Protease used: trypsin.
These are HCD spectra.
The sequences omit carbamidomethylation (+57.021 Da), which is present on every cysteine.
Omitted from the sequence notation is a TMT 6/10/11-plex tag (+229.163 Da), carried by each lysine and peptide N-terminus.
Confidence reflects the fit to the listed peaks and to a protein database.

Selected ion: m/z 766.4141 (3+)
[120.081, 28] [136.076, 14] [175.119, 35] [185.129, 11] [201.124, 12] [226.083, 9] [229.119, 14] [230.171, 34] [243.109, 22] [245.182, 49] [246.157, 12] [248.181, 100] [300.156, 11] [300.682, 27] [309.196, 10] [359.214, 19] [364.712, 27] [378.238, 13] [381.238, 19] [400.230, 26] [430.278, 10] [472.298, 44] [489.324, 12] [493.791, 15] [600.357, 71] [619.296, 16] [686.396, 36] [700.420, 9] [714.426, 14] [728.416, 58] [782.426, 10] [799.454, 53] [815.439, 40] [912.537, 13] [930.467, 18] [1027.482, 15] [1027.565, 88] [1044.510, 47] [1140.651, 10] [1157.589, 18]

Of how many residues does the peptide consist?
Peptide length = 19 residues.

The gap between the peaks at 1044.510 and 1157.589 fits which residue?
A residue mass of 113.084, that of leucine or isoleucine (L/I), matches the observed gap of 113.079.

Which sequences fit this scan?
1. ELQQALDLLNDEGAQALAR | 0.99

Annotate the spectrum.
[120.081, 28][?] [136.076, 14][?] [175.119, 35][y1] [185.129, 11][internal AL] [201.124, 12][internal LD-CO] [226.083, 9][?] [229.119, 14][internal LD] [230.171, 34][cleaved tag] [243.109, 22][?] [245.182, 49][?] [246.157, 12][y2] [248.181, 100][?] [300.156, 11][internal ALD] [300.682, 27][?] [309.196, 10][?] [359.214, 19][b1] [364.712, 27][?] [378.238, 13][?] [381.238, 19][?] [400.230, 26][?] [430.278, 10][y4] [472.298, 44][b2] [489.324, 12][?] [493.791, 15][?] [600.357, 71][b3] [619.296, 16][?] [686.396, 36][y7] [700.420, 9][a4] [714.426, 14][?] [728.416, 58][b4] [782.426, 10][b5-NH3] [799.454, 53][b5] [815.439, 40][y8] [912.537, 13][b6] [930.467, 18][y9] [1027.482, 15][y10-NH3] [1027.565, 88][b7] [1044.510, 47][y10] [1140.651, 10][b8] [1157.589, 18][y11]

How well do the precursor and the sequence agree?
The deviation from the calculated m/z of 766.4148 is -0.9 ppm.

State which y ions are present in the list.
y1, y2, y4, y7, y8, y9, y10 and y11.

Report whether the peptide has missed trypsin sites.
No site was missed.